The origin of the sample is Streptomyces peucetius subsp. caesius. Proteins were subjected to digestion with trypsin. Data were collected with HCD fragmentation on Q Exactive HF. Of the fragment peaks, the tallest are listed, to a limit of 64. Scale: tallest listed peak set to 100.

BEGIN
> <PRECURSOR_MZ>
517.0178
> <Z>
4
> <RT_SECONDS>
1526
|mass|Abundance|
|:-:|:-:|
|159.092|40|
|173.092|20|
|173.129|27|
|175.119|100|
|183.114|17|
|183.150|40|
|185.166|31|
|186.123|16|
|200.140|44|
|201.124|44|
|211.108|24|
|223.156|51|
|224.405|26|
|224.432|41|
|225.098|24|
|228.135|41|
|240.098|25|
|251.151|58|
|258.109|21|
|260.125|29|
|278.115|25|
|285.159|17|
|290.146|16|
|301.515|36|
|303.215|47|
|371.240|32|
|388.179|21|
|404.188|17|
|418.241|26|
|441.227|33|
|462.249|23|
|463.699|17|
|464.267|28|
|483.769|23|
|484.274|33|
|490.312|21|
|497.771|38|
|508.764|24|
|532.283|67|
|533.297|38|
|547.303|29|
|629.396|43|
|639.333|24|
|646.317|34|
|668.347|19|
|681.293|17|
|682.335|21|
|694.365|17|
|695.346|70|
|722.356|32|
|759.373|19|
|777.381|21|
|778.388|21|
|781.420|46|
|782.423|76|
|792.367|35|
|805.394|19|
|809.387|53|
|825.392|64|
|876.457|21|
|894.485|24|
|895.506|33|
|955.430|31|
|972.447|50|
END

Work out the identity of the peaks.
y2 (303.215), y3 (418.241), y4 (532.283), y5 (695.346), y6 (809.387), y7 (972.447), b2 (200.140), b8++ (441.227), b9++ (497.771), b10++ (547.303), y6-NH3 (792.367), y7-NH3 (955.430), b2-NH3 (183.114), b7-NH3 (777.381), b7-NH3 M+1 (778.388)

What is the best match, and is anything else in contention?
{"AKEQVTHSLVYNYNDRK": "very strong, 99%"}

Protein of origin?
Large ribosomal subunit protein bL20 (rplT, A0ABY6I2H7), residues 35 to 51.

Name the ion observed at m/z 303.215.
m/z 303.215 represents y2, namely the last 2 residues (RK), charge 1+.

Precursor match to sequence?
Compared with the calculated m/z (517.0170), the error amounts to +1.6 ppm.